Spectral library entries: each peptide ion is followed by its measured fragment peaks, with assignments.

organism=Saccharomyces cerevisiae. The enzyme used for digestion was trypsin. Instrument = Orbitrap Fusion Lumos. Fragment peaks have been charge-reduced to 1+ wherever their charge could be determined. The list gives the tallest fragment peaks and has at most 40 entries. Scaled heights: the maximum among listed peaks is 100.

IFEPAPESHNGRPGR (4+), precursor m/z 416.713
195.077: 3
197.129: 8
199.108: 4 (EP-CO internal)
204.134: 5
209.092: 3 (EP-H2O internal)
227.103: 4 (EP internal)
233.165: 13 (a2)
244.166: 19
249.124: 9 (FE-CO internal)
261.160: 5 (b2)
277.118: 5 (FE internal)
329.193: 6 (y3)
330.109: 4
345.975: 6
355.198: 5
382.210: 5
385.215: 3
400.220: 4
473.273: 4
485.309: 6
530.330: 4
537.271: 11
557.305: 18
572.342: 6
588.339: 4
627.383: 4
636.340: 14
639.334: 3 (y6-NH3)
669.394: 22
704.374: 8
733.393: 93
793.419: 4 (y7)
880.451: 28 (y8)
991.483: 4 (y9-H2O)
1009.494: 18 (y9)
1089.525: 11 (y10-NH3)
1106.548: 100 (y10)
1177.585: 25 (y11)
1274.637: 25 (y12)
1664.120: 8
Certainty: 99%

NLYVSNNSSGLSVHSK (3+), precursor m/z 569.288
183.113: 17
200.140: 100 (a2)
202.083: 10 (SN internal)
225.099: 6 (HS internal)
228.135: 25 (b2)
234.145: 15 (y2)
235.145: 37 (YV-CO internal)
249.160: 9
260.197: 8
263.140: 11 (YV internal)
278.154: 8
299.099: 6
310.214: 10
332.161: 6
371.205: 29 (y3)
391.199: 24 (b3)
423.297: 9
456.319: 9
470.273: 9 (y4)
490.234: 6
551.393: 9
557.305: 27 (y5)
670.390: 7 (y6)
713.333: 6
727.411: 37 (y7)
788.434: 6
814.443: 46 (y8)
860.406: 14
867.401: 6
876.443: 12
883.465: 6 (y9-H2O)
901.474: 32 (y9)
1015.516: 18 (y10)
1129.558: 10 (y11)
1181.557: 5
1199.566: 23 (y12-NH3)
1216.592: 68 (y12)
1298.641: 9 (y13-NH3)
1315.662: 9 (y13)
1478.724: 12 (y14)
Certainty: 99%